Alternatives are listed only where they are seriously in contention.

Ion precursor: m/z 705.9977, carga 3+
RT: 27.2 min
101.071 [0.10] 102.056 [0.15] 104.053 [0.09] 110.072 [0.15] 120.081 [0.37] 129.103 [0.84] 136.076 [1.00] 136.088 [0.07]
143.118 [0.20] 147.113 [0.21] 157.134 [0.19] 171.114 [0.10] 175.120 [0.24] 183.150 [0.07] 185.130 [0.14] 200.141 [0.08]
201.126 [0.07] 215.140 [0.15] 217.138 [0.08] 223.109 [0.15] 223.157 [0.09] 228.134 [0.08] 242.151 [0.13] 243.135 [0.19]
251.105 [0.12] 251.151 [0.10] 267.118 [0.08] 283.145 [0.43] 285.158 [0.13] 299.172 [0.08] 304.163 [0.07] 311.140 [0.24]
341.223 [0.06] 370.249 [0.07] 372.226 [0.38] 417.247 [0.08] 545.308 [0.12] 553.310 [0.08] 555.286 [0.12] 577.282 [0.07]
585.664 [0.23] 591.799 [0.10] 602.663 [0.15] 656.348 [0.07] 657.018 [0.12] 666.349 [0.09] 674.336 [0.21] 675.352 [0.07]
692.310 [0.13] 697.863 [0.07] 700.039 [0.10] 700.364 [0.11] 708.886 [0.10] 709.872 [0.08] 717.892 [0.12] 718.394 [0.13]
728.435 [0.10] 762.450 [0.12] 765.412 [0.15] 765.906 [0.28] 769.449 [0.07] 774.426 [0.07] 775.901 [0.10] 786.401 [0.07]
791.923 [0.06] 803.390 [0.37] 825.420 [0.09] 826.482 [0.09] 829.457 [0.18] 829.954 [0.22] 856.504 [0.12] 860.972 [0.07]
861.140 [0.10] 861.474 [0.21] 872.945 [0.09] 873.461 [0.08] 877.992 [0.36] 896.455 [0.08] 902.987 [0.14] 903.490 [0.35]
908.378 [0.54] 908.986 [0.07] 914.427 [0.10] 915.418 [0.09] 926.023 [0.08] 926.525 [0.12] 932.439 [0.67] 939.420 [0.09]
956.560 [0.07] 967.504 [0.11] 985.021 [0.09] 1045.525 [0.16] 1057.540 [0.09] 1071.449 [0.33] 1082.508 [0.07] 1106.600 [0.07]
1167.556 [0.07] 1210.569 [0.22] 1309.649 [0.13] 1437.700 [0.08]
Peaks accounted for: 175.120: y1 +R, 304.163: y2 +E, 417.247: y3 +L, 545.308: y4 +Q, 674.336: y5 +E, 803.390: y6 +E, 932.439: y7 +E, 1045.525: y8 +I, 251.151: b2 +HI, 577.282: b4 +YY, 692.310: b5 +D, 908.378: b7 +TD, 1071.449: b8 +Y, 656.348: y5-H2O, 914.427: y7-H2O, 915.418: y7-NH3, 223.157: a2, 101.071: immonium Q, 102.056: immonium E, 110.072: immonium H, 136.076: immonium Y
Candidate sequences:
1. HIYYDTDYIEEEQLER [90%]
Formula: C94H134N22O34 | Calculated monoisotopic mass: 2114.9433 Da | Precursor mass error: +13.2 ppm | Share of listed intensity explained: 31% | Bond coverage: 12 of 15 | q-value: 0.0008 | Protein: Acetoin utilization deacetylase AcuC (SAMN02745219_00449, A0A1M6BMN4) | Protein positions: 351-366 | Neutral mass: 2114.971 Da
Looks chimeric with: LAGGVAVIQVGAATETEM[Oxidation]KEK (3+, m/z 706.71): 147.113: y1, 185.130: b2, 242.151: b3, 299.172: b4, 1082.508: y9, 1210.569: y11, 1437.700: y13

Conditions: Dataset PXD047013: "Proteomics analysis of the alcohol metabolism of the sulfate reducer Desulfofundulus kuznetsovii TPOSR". Species sampled: Desulfofundulus sp. TPOSR. Experimental condition: strain: TPOSR (DSM 110707); genome: GCF_011393055.1; material: cells; treatment: lactate (20 mM) as electron donor; time: mid-exponential phase. Digestion of the proteins employed trypsin. The measurements used Orbitrap Exploris 480 as the mass spectrometer and HCD for fragmentation.